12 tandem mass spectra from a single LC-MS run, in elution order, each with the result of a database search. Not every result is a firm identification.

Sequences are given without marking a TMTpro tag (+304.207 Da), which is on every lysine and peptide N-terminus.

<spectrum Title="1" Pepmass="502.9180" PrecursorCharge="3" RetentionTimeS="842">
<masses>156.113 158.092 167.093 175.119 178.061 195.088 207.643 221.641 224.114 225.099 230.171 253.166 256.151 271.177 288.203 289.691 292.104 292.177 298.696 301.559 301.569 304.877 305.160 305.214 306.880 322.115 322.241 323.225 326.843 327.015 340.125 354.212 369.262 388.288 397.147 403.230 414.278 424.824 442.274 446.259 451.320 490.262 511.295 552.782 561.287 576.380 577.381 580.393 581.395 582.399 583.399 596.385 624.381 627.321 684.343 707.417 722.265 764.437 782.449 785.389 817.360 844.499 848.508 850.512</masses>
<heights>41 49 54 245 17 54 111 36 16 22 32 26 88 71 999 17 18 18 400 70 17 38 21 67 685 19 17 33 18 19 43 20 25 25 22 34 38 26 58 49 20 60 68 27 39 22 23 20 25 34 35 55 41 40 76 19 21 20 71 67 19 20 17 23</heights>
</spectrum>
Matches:
#1 HS(+79.97)LTGHSDIR (confident)
Molecular formula: C54[13C]7H101N18[15N]2O22P | Theoretical neutral mass: 1505.7312 Da | From protein: Serine/threonine-protein kinase SIK3 (Sik3, Q6P4S6) | Residues whose order the peaks leave open: S2-L3
Interpreted peaks: 158.09 -> y1-17, 167.09 -> int GH-28, 175.12 -> y1, 195.09 -> int GH, 221.64 -> b1^2, 225.10 -> int HS, 256.15 -> b2-98^2, 271.18 -> y2-17, 288.20 -> y2, 305.16 -> y5-18^2, 305.21 -> tag ion, 322.12 -> int HSD-18, 340.13 -> int HSD, 397.15 -> int GHSD, 403.23 -> y3, 414.28 -> a1, 442.27 -> b1, 490.26 -> y4, 511.30 -> b2-98, 561.29 -> b8-98^2, 624.38 -> b3-98, 627.32 -> y5, 684.34 -> y6, 782.45 -> b5-98, 785.39 -> y7

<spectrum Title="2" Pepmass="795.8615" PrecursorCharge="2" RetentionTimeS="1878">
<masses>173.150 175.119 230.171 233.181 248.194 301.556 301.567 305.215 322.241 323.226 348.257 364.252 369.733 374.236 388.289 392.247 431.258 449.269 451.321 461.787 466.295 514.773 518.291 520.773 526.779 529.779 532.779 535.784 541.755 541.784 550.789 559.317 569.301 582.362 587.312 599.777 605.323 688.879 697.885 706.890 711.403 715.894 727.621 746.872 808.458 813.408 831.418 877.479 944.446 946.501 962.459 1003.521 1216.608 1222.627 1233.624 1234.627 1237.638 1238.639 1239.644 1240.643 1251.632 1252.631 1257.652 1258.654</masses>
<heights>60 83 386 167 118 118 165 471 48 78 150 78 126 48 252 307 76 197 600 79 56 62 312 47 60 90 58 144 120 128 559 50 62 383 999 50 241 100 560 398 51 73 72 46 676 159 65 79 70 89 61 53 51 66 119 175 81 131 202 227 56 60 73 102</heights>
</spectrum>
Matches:
#1 SGS(+79.97)S(+79.97)PEMK (confident)
Molecular formula: C48[13C]14H107N11[15N]4O26P2S | Theoretical neutral mass: 1589.7059 Da | From protein: Serine/arginine repetitive matrix protein 2 (Srrm2, Q8BTI8) | Residues whose order the peaks leave open: none
Interpreted peaks: 305.22 -> tag ion, 364.25 -> a1, 392.25 -> b1, 431.26 -> b2-18, 449.27 -> b2, 451.32 -> y1, 518.29 -> b3-98, 582.36 -> y2, 711.40 -> y3, 746.87 -> precursor-98^2, 808.46 -> y4, 877.48 -> y5-98

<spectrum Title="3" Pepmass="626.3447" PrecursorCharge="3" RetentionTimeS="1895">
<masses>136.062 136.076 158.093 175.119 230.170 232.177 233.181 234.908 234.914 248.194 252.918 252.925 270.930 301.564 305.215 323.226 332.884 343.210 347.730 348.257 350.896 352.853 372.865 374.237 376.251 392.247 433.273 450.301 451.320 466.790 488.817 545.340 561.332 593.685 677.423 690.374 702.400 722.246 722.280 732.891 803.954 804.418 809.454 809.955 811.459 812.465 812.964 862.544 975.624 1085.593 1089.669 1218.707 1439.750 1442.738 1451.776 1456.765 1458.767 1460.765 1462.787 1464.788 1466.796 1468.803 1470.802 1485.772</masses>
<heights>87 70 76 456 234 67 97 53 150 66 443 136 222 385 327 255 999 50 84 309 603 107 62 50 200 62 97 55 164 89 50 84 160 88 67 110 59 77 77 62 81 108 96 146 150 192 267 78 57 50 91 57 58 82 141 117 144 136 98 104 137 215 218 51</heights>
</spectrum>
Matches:
#1 AGQENIS(+79.97)VSKR (confident)
Molecular formula: C64[13C]14H136N19[15N]4O27P | Theoretical neutral mass: 1876.0065 Da | From protein: Sodium/potassium-transporting ATPase subunit alpha-2 (Atp1a2, Q6PIE5) | Residues whose order the peaks leave open: I6-V8, S9-K10
Interpreted peaks: 158.09 -> y1-17, 175.12 -> y1, 305.22 -> tag ion, 347.73 -> y3^2, 348.26 -> a1, 376.25 -> b1, 433.27 -> b2, 545.34 -> y7-98^2, 561.33 -> b3, 593.69 -> precursor-98^3, 677.42 -> y3-17, 690.37 -> b4, 702.40 -> y10-98^2, 804.42 -> b5, 862.54 -> y5-98, 975.62 -> y6-98, 1085.59 -> b8-98, 1089.67 -> y7-98, 1218.71 -> y8-98

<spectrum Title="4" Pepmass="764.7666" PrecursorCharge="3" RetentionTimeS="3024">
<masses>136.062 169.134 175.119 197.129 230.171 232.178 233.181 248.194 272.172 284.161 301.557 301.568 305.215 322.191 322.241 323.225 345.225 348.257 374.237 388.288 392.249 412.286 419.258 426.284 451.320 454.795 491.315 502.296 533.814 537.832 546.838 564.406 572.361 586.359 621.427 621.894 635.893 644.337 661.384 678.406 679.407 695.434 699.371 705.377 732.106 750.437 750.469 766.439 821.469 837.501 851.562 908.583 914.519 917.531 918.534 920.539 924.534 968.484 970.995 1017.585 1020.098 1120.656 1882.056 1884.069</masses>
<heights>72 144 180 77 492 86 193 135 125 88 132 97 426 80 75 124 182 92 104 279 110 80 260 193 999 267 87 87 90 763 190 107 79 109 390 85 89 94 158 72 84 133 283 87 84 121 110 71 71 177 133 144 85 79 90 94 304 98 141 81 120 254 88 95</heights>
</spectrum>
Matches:
#1 NKGPS(+79.97)PVSSEGIK (confident)
Molecular formula: C79[13C]21H170N19[15N]6O32P | Theoretical neutral mass: 2291.2708 Da | From protein: Solute carrier family 12 member 5 (Slc12a5, Q91V14) | Residues whose order the peaks leave open: P6-V7
Interpreted peaks: 169.13 -> int PV-28, 197.13 -> int PV, 284.16 -> int PVS, 305.22 -> tag ion, 419.26 -> b1, 426.28 -> b2^2, 451.32 -> y1, 454.80 -> b3^2, 537.83 -> b5-98^2, 564.41 -> y2, 586.36 -> b6-98^2, 621.43 -> y3, 635.89 -> b7-98^2, 644.34 -> y9^2, 679.41 -> b8-98^2, 732.11 -> precursor-98^3, 750.47 -> y4, 837.50 -> y5, 851.56 -> b2, 908.58 -> b3, 924.53 -> y6, 1120.66 -> y8

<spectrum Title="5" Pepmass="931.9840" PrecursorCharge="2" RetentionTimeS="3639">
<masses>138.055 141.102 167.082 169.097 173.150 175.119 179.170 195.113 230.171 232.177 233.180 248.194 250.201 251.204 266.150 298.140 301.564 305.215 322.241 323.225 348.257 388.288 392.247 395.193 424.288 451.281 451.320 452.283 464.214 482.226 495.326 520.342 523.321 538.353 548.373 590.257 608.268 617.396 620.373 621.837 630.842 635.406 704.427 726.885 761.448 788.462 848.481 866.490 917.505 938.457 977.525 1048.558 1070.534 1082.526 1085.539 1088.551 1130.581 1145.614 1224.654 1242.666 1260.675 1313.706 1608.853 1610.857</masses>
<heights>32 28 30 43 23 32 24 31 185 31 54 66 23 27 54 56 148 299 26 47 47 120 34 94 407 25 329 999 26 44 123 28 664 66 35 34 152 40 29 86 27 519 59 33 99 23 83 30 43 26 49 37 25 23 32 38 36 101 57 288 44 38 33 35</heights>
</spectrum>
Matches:
#1 FAPPAESGS(+79.97)PSK (confident)
Molecular formula: C68[13C]14H130N15[15N]4O27P | Theoretical neutral mass: 1861.9472 Da | From protein: Ras association (RalGDS/AF-6) and pleckstrin homology domains 1 (Raph1, F2Z3U3) | Residues whose order the peaks leave open: P4-A5, S7-S9
Interpreted peaks: 141.10 -> int AP-28, 169.10 -> int AP, 195.11 -> int PP, 266.15 -> int APP, 298.14 -> int PAE, 305.22 -> tag ion, 395.19 -> int PPAE, 424.29 -> a1, 451.32 -> y1, 452.28 -> b1, 482.23 -> int PPAES, 495.33 -> a2, 520.34 -> y2-18, 523.32 -> b2, 538.35 -> y2, 617.40 -> y3-18, 620.37 -> b3, 621.84 -> y10-98^2, 635.41 -> y3, 704.43 -> y4-98, 761.45 -> y5-98, 788.46 -> b5, 848.48 -> y6-98, 917.51 -> b6, 977.53 -> y7-98, 1048.56 -> y8-98, 1130.58 -> b9-98, 1145.61 -> y9-98, 1242.67 -> y10-98, 1313.71 -> y11-98

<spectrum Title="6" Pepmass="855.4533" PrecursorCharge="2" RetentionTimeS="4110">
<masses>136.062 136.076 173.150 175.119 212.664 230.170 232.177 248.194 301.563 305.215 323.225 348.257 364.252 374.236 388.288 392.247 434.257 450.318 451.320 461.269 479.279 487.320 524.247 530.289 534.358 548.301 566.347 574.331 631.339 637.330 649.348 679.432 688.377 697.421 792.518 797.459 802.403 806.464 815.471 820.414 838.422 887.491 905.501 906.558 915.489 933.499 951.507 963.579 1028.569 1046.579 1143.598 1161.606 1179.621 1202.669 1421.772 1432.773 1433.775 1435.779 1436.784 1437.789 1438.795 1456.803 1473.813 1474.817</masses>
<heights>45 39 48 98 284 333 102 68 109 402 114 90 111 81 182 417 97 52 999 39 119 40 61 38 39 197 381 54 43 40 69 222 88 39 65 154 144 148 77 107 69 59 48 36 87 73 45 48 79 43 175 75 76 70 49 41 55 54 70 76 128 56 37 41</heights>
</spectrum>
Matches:
#1 SSS(+79.97)TGNLLDK (likely)
#2 SSST(+79.97)GNLLDK (unlikely)
The site of the modification is ambiguous.
From protein: BAR/IMD domain-containing adapter protein 2 (Baiap2, Q8BKX1)
Interpreted peaks for the leading candidate: 305.22 -> tag ion, 364.25 -> a1, 392.25 -> b1, 451.32 -> y1, 461.27 -> b2-18, 479.28 -> b2, 548.30 -> b3-98, 566.35 -> y2, 649.35 -> b4-98, 679.43 -> y3, 792.52 -> y4, 806.46 -> precursor-98^2, 820.41 -> b6-98, 906.56 -> y5, 933.50 -> b7-98, 963.58 -> y6, 1046.58 -> b8-98, 1161.61 -> b9-98

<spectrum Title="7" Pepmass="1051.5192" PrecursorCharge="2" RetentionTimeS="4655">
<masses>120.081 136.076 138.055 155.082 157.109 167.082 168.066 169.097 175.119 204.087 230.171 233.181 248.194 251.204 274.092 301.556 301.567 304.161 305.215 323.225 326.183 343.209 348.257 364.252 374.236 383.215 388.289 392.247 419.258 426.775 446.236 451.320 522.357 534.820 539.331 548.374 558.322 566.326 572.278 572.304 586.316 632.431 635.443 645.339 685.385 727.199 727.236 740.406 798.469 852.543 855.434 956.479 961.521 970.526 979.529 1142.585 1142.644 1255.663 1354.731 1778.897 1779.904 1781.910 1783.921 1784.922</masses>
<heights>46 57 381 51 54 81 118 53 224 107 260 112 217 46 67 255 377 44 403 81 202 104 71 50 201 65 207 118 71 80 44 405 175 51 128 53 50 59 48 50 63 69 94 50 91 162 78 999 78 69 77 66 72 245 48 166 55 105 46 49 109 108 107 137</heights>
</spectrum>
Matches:
#1 S(+79.97)M(+15.99)EVLSVTDGGSPVPAR (probable)
Molecular formula: C79[13C]7H146N21[15N]2O33PS | Theoretical neutral mass: 2101.0087 Da | From protein: Serine/threonine-protein kinase BRSK2 (Brsk2, Q69Z98) | Residues whose order the peaks leave open: S1-E3, S6-V7, G10-S12, P13-V14, P15-A16
Interpreted peaks: 157.11 -> y1-18, 175.12 -> y1, 305.22 -> tag ion, 326.18 -> y3-17, 343.21 -> y3, 539.33 -> y5, 740.41 -> y8, 855.43 -> y9, 956.48 -> y10, 1142.59 -> y12, 1255.66 -> y13, 1354.73 -> y14

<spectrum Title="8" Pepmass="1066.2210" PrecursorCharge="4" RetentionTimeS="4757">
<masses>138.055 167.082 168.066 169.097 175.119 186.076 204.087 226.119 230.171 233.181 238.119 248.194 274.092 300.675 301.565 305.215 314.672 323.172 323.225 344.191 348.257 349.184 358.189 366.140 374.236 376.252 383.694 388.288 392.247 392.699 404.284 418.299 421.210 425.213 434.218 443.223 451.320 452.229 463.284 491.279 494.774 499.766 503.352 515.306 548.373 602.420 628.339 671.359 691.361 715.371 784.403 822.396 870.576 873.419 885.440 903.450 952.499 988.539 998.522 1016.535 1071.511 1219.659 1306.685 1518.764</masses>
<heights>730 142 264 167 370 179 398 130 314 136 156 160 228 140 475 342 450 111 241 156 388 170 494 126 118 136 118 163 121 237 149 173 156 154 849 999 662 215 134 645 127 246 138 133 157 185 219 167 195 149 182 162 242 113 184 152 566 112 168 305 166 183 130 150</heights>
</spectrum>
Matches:
#1 GEHSSTLPAST(+79.97)PSYTSGTSPTSLSSLEEDSDS(+79.97)SPSRR (unlikely)
#2 GEHSSTLPAS(+79.97)TPSYTSGTSPTSLSSLEEDSDSS(+79.97)PSRR (unlikely)
#3 GEHSSTLPASTPSYTSGTS(+79.97)PTSLSSLEEDSDS(+79.97)SPSRR (unlikely)
#4 GEHSSTLPAS(+79.97)TPSYTSGTSPTSLSSLEEDSDS(+79.97)SPSRR (unlikely)
The site of the modification is ambiguous.
Interpreted peaks for the leading candidate: 175.12 -> y1, 305.22 -> tag ion, 314.67 -> b3^2, 349.18 -> b4-18^2, 358.19 -> b4^2, 392.70 -> b5-18^2, 443.22 -> b6-18^2, 452.23 -> b6^2, 463.28 -> a2, 491.28 -> b2, 499.77 -> b7-18^2, 515.31 -> y4, 628.34 -> b3, 671.36 -> y6-98, 715.37 -> b4, 873.42 -> y8-98, 885.44 -> b6-18, 903.45 -> b6, 988.54 -> a7, 998.52 -> b7-18, 1016.54 -> b7

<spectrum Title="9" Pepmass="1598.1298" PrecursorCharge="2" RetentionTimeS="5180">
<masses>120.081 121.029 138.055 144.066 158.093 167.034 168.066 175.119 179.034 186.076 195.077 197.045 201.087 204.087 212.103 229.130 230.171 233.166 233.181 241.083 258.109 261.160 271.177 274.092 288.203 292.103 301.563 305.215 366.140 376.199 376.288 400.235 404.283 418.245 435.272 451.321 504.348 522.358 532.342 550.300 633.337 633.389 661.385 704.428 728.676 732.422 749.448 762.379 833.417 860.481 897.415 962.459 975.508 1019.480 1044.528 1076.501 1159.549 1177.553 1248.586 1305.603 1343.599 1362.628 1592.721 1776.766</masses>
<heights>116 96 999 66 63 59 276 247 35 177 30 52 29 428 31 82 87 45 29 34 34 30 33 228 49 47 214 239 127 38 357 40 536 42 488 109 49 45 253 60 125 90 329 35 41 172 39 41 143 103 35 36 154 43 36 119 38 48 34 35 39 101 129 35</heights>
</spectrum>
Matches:
#1 VQEAQDSDS(+79.97)DTEGGAT(+79.97)GGEAEM(+15.99)DFLR (unlikely)
#2 VQEAQDSDSDT(+79.97)EGGAT(+79.97)GGEAEM(+15.99)DFLR (unlikely)
#3 VQEAQDSDS(+79.97)DT(+79.97)EGGATGGEAEM(+15.99)DFLR (unlikely)
#4 VQEAQDS(+79.97)DSDTEGGAT(+79.97)GGEAEM(+15.99)DFLR (unlikely)
The site of the modification is ambiguous.
From protein: NAD-dependent protein deacetylase sirtuin-2 (Sirt2, Q8VDQ8)
Interpreted peaks for the leading candidate: 120.08 -> immonium F, 158.09 -> y1-17, 175.12 -> y1, 201.09 -> int EA, 233.17 -> int FL-28, 258.11 -> int QE, 261.16 -> int FL, 271.18 -> y2-17, 288.20 -> y2, 305.22 -> tag ion, 376.29 -> a1, 404.28 -> b1, 418.25 -> y3-17, 435.27 -> y3, 504.35 -> a2, 532.34 -> b2, 550.30 -> y4, 633.34 -> y5-64, 633.39 -> a3, 661.39 -> b3, 704.43 -> a4, 732.42 -> b4, 762.38 -> y6-64, 833.42 -> y7-64, 860.48 -> b5, 897.42 -> y7, 962.46 -> y8-64, 975.51 -> b6, 1019.48 -> y9-64, 1044.53 -> b7-18, 1076.50 -> y10-64, 1159.55 -> b8-18

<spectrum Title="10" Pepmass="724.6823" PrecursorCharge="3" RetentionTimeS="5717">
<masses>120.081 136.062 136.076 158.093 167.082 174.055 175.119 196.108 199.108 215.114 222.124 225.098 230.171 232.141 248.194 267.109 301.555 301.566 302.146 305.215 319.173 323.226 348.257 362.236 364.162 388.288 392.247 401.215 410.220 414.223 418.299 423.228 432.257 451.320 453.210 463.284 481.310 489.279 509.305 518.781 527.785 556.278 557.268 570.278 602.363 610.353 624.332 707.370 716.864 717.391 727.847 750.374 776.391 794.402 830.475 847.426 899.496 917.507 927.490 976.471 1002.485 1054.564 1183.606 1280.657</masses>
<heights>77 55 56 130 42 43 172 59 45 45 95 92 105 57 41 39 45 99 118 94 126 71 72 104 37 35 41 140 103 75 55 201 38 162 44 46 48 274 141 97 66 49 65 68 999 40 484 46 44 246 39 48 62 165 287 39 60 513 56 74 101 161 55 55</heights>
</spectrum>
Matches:
#1 GFDTS(+79.97)PEHSLDLGISGR (likely)
#2 GFDT(+79.97)SPEHSLDLGISGR (unlikely)
The site of the modification is ambiguous.
From protein: E1A-binding protein p400 (Ep400, Q8CHI8)
Interpreted peaks for the leading candidate: 120.08 -> immonium F, 158.09 -> y1-17, 175.12 -> y1, 215.11 -> y2-17, 225.10 -> int HS, 232.14 -> y2, 267.11 -> int EH, 302.15 -> y3-17, 305.22 -> tag ion, 319.17 -> y3, 362.24 -> b1, 364.16 -> int PEH, 432.26 -> y4, 453.21 -> int HSLD, 481.31 -> a2, 489.28 -> y5, 509.31 -> b2, 518.78 -> y10-18^2, 527.79 -> y10^2, 602.36 -> y6, 624.33 -> b3, 707.37 -> b4-18, 717.39 -> y7, 794.40 -> b5-98, 830.48 -> y8, 899.50 -> y9-18, 917.51 -> y9, 1054.56 -> y10, 1183.61 -> y11, 1280.66 -> y12

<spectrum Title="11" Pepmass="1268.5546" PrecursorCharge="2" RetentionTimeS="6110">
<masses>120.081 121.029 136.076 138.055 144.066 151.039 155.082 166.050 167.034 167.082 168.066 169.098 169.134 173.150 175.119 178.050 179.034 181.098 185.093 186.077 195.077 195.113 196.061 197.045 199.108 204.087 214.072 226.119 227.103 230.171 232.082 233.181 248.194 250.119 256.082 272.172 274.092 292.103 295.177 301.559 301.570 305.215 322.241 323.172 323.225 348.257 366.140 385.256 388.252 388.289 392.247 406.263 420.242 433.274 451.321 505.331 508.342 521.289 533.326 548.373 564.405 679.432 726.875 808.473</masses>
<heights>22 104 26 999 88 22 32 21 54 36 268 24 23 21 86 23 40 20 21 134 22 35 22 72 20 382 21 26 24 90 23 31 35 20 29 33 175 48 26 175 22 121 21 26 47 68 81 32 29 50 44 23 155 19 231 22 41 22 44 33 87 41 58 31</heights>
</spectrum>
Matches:
#1 DIGS(+79.97)ES(+79.97)TEDQAMEDIK (unlikely)
#2 DIGS(+79.97)EST(+79.97)EDQAMEDIK (unlikely)
#3 DIGSES(+79.97)T(+79.97)EDQAMEDIK (unlikely)
The site of the modification is ambiguous.
From protein: Alpha-S1-casein (CSN1S1, P02662)
Interpreted peaks for the leading candidate: 305.22 -> tag ion, 392.25 -> a1, 420.24 -> b1, 451.32 -> y1, 505.33 -> a2, 533.33 -> b2, 564.41 -> y2, 679.43 -> y3, 808.47 -> y4

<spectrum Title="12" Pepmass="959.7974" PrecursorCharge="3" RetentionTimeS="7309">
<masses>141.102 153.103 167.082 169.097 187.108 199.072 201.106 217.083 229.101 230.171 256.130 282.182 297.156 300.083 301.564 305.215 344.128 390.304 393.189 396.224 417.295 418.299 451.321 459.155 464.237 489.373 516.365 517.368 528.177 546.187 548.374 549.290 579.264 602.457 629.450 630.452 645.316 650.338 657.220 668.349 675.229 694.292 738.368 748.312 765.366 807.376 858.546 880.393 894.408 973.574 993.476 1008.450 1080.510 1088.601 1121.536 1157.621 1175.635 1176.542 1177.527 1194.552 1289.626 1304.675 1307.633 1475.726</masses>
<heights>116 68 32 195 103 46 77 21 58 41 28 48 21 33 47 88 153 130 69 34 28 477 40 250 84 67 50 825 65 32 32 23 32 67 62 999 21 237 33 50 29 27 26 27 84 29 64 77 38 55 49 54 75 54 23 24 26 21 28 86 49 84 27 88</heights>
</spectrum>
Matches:
#1 LVLPMDDSEPALNSLDDTRHS(+79.97)PA (confident)
Molecular formula: C113[13C]7H195N30[15N]2O45PS | Theoretical neutral mass: 2876.3588 Da | From protein: Sodium/hydrogen exchanger 6 (Slc9a6, A1L3P4) | Residues whose order the peaks leave open: P4-M5, P10-D17, T18-S21, P22-A23
Interpreted peaks: 169.10 -> y2-18, 187.11 -> y2, 199.07 -> int SE-18, 201.11 -> int PM-28, 217.08 -> int SE, 229.10 -> int PM, 256.13 -> y3-98, 282.18 -> int PAL, 305.22 -> tag ion, 344.13 -> int PMD, 390.30 -> a1, 393.19 -> y4-98, 396.22 -> int PALN, 418.30 -> b1, 459.16 -> int PMDD, 489.37 -> a2, 517.37 -> b2, 546.19 -> int PMDDS, 549.29 -> y5-98, 602.46 -> a3, 630.45 -> b3, 650.34 -> y6-98, 675.23 -> int PMDDSE, 738.37 -> y14-98^2, 748.31 -> y6, 765.37 -> y7-98, 858.55 -> b5, 880.39 -> y8-98, 973.57 -> b6, 993.48 -> y9-98, 1080.51 -> y10-98, 1088.60 -> b7, 1157.62 -> b8-18, 1175.64 -> b8, 1194.55 -> y11-98, 1304.68 -> b9, 1307.63 -> y12-98, 1475.73 -> y14-98

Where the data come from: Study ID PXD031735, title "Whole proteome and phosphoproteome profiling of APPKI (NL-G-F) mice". The material is from Mus musculus. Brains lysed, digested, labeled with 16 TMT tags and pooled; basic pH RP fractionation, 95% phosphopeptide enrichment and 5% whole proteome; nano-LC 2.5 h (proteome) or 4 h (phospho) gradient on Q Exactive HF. Protein digestion was performed with trypsin. The instrument in this experiment was Q Exactive HF; ions were fragmented by HCD.